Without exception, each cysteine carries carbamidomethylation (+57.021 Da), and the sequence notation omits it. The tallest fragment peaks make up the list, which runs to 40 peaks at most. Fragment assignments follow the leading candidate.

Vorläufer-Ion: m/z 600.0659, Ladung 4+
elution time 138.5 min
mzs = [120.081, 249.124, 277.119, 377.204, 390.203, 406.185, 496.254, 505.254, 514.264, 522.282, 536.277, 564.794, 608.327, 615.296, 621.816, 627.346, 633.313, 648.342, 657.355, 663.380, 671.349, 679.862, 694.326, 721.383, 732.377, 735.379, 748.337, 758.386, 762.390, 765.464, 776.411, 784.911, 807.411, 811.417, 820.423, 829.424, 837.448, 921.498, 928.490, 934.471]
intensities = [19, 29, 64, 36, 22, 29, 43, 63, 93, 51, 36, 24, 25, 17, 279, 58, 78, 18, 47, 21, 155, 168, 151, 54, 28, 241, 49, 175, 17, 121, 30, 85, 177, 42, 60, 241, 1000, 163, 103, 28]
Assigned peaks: b(7) at 837.448 | b(11)^2+ at 621.816 | b(13)^2+ at 735.379 | y(7) at 829.424 | y(6) at 758.386 | b(12)^2+ at 671.349 | y(8) at 928.490 | y(4) at 514.264 | b(14)^2+ at 784.911 | internal-PHGNVQ at 633.313 | internal-PHGNV at 505.254 | y(5) at 627.346 | y(4)-H2O at 496.254 | y(7)-H2O at 811.417 | y(3) at 377.204 | y(4)-NH3^2+ at 249.124 | internal-PHGN at 406.185 | y(13)^2+ at 732.377 | b(10)^2+ at 564.794
Peptide call: (pyro)-QLLLDRDPHGNVQVAMIHTEK [99%]
Modified residues: cyclisation to pyroglutamate on the N-terminus
Formula: C104H169N31O32S
Monoisotopic mass: 2396.2271 Da
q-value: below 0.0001
Protein match: Pyrophosphate--fructose 6-phosphate 1-phosphotransferase (BN1205_067980, B9Q857)
Precursor neutral mass: 2396.234 Da

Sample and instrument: Organisms in this study: Homo sapiens and Toxoplasma gondii RH. Experimental condition: strain: RH AP2XII-1 mAID / AP2XI-2 mAID; material: infected human foreskin fibroblast cells; genotype: AP2XII-1 and AP2XI-2 conditional double knockdown (auxin-inducible degron); treatment: indole-3-acetic acid (AP2 depletion); time: 48 h; medium: DMEM with 10% fetal bovine serum. Cleaved with trypsin. What were the spectra measured on? Q Exactive HF.